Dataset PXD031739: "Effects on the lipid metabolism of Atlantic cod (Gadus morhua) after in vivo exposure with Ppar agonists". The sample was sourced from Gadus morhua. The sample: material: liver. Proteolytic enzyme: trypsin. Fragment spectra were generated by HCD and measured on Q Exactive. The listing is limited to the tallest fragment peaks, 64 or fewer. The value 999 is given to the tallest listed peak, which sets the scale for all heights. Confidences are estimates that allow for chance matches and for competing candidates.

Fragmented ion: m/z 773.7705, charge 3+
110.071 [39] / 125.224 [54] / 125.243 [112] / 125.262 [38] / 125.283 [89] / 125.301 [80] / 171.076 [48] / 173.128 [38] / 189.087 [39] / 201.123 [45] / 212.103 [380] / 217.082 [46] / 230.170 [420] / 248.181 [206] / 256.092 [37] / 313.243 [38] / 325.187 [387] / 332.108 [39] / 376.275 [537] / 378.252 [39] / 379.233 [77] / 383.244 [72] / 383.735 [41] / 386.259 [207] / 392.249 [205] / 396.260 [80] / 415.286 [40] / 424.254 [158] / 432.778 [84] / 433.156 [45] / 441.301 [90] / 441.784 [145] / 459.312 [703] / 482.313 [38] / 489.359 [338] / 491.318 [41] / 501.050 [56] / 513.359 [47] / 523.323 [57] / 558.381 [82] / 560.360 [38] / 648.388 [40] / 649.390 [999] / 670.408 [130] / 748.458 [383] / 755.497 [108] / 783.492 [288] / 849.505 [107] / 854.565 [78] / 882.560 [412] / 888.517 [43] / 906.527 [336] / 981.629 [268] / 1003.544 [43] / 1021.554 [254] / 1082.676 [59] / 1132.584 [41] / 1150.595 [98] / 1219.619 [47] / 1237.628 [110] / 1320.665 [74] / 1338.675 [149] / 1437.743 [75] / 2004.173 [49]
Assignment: TK(tmt)PNLVVTSEDGTVC(cam)LK(tmt)
Match confidence: highly likely, 90%
Lower-ranked matches: K(tmt)TPNLVVTSEDGTVC(cam)LK(tmt) (less likely, 10%)
The order of two neighbouring residues is in doubt.
Mods: a TMT 6/10/11-plex tag on K2, carbamidomethylation on C15 and a TMT 6/10/11-plex tag on K17
Chemical formula: C95[13C]8H177N23[15N]2O32S
Theoretical neutral mass: 2318.2921 Da
Share of listed intensity explained: 85%
Bond coverage: 14 of 16
Protein: Cellular retinoic acid-binding protein 1 (LOC115535639, A0A8C4ZEE4)
Protein positions: 37-53
Measured neutral mass: 2318.290 Da
Order taken from the database: T1-K2, P3-N4
Explained peaks, assuming the first:
ion	m/z
TS-H2O internal	171.076
VT-CO internal	173.128
TS internal	189.087
VT internal	201.123
PN internal	212.103
SE internal	217.082
tag ion	230.170
PNL internal	325.187
SED internal	332.108
y1+	376.275
b5-H2O++	383.244
b5-NH3++	383.735
b5++	392.249
PNLV internal	424.254
b6-H2O++	432.778
TSED internal	433.156
b2-H2O+	441.301
b6++	441.784
b2+	459.312
b7-H2O++	482.313
y2+	489.359
b7++	491.318
PNLVV internal	523.323
y3+	649.390
b4+	670.408
y4+	748.458
a5+	755.497
b5+	783.492
y5+	849.505
a6+	854.565
b6+	882.560
y6-H2O+	888.517
y6+	906.527
b7+	981.629
y7-H2O+	1003.544
y7+	1021.554
b8+	1082.676
y8-H2O+	1132.584
y8+	1150.595
y9-H2O+	1219.619
y9+	1237.628
y10-H2O+	1320.665
y10+	1338.675
y11+	1437.743